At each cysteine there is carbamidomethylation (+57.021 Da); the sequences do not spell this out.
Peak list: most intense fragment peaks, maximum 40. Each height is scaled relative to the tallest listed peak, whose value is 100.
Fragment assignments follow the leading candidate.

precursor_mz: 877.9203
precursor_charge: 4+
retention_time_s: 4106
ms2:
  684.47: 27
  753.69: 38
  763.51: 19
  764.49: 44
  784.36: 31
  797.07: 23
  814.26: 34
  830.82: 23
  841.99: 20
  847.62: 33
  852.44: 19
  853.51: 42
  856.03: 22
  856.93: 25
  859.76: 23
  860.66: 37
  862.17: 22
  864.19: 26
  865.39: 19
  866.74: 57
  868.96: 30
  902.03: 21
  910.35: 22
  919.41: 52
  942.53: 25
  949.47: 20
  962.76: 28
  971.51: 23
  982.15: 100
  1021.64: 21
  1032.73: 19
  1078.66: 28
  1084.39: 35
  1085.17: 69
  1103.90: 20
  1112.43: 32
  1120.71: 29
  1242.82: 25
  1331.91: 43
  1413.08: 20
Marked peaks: -
Putative peptide: unidentified

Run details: The sample was taken from Homo sapiens. Experimental condition: genotype: G6PD site-specific acetyl-lysine K408; extract: in-gel trypsin digest of G6PD band. The digestion used trypsin. Fragmentation was carried out by CID, with LTQ Orbitrap as the instrument. MS2 resolution: low (0.5 m/z tolerance).